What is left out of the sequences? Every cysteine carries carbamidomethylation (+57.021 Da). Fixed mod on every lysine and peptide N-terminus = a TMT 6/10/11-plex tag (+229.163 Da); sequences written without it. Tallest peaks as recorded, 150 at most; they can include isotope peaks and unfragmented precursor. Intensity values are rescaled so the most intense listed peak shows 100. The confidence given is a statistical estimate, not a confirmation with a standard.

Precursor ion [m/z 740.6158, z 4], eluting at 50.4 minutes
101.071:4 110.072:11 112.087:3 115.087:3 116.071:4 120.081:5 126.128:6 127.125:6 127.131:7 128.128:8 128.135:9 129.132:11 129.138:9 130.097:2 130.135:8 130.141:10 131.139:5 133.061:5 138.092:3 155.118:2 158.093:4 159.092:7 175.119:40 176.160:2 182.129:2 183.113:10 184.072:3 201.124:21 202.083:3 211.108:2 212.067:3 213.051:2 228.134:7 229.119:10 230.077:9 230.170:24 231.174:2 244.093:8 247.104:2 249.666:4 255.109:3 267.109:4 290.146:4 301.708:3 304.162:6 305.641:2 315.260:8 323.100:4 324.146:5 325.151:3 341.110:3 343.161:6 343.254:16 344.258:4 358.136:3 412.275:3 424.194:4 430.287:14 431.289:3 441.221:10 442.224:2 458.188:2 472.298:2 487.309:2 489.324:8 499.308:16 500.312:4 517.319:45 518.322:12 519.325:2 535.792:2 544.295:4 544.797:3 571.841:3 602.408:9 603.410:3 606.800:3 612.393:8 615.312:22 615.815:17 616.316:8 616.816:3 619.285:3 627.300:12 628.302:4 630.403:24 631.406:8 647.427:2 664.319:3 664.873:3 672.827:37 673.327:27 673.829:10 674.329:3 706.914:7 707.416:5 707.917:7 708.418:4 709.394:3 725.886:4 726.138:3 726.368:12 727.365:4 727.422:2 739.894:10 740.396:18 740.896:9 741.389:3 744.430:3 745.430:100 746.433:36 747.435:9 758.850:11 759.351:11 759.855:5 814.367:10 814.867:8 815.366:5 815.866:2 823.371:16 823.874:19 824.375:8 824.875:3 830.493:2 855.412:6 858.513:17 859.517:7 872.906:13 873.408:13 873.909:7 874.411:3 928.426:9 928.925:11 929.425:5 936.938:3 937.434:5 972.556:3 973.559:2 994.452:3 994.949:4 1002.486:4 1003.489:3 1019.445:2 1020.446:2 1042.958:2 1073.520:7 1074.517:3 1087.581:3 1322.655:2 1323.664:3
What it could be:
  LSSIDLNDQVEGDDRAFEVWHER [0.99]
Molecular formula: C125[13C]4H196N35[15N]O44; Error: +1.0 ppm; Explained intensity: 86%; Bonds covered: 21 of 22; Protein match: Obscurin (Obscn, A2AAJ9); Position in protein: 6902-6924; Measured neutral mass: 2958.434 Da; Residues whose order the peaks leave open: G12-D13
Peak labels: immonium Q at 101.071, immonium H at 110.072, immonium R-NH3 at 112.087, immonium F at 120.081, reporter at 126.128, reporter at 127.125, reporter at 127.131, reporter at 128.128, reporter at 128.135, reporter at 129.132, reporter at 129.138, reporter at 130.135, reporter at 130.141, reporter at 131.139, y1-NH3 at 158.093, immonium W at 159.092, y1 at 175.119, int(SI-H2O) at 183.113, int(SI) at 201.124, int(ND-CO) at 202.083, int(LN) at 228.134, int(ID) at 229.119, int(ND) at 230.077, whole tag at 230.170, whole tag iso1 at 231.174, int(DQ) at 244.093, int(HE) at 267.109, y2 at 304.162, y4-NH3++ at 305.641, a1 at 315.260, int(WH) at 324.146, int(DLN) at 343.161, b1 at 343.254, b1 iso1 at 344.258, int(NDQ) at 358.136, b2-H2O at 412.275, y3-NH3 at 424.194, b2 at 430.287, b2 iso1 at 431.289, y3 at 441.221, y3 iso1 at 442.224, int(DLND) at 458.188, a3 at 489.324, b3-H2O at 499.308, b3-H2O iso1 at 500.312, b3 at 517.319, b3 iso1 at 518.322, b3 iso2 at 519.325, a4 at 602.408, a4 iso1 at 603.410, y9-NH3++ at 606.800, b4-H2O at 612.393, y9++ at 615.312, y9++ iso1 at 615.815, y9++ iso2 at 616.316, y9++ iso3 at 616.816, y4 at 627.300, y4 iso1 at 628.302, b4 at 630.403, b4 iso1 at 631.406, y10-NH3++ at 664.319, y10++ at 672.827, y10++ iso1 at 673.327, y10++ iso2 at 673.829, y10++ iso3 at 674.329, y5 at 726.368, y5 iso1 at 727.365, b5-H2O at 727.422, b5 at 745.430, b5 iso1 at 746.433, b5 iso2 at 747.435, y12++ at 758.850, y12++ iso1 at 759.351, y12++ iso2 at 759.855, y13-H2O++ at 814.367, y13-H2O++ iso1 at 814.867, y13-H2O++ iso2 at 815.366, y13-H2O++ iso3 at 815.866, y13++ at 823.371, y13++ iso1 at 823.874, y13++ iso2 at 824.375, y13++ iso3 at 824.875, y6 at 855.412, b6 at 858.513, b6 iso1 at 859.517, y14++ at 872.906, y14++ iso1 at 873.408, y14++ iso2 at 873.909, y14++ iso3 at 874.411, y15-NH3++ at 928.426, y15-NH3++ iso1 at 928.925, y15-NH3++ iso2 at 929.425, y15++ at 936.938, y15++ iso1 at 937.434, b7 at 972.556, b7 iso1 at 973.559, y16++ at 994.452, y16++ iso1 at 994.949, y7 at 1002.486, y7 iso1 at 1003.489, y17-NH3++ at 1042.958, y8 at 1073.520, y8 iso1 at 1074.517, b8 at 1087.581

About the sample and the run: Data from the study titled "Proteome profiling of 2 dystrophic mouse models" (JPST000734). The biological source of the sample is Mus musculus. Proteins were proteolysed with trypsin. Fragmentation: HCD; instrument: Q Exactive.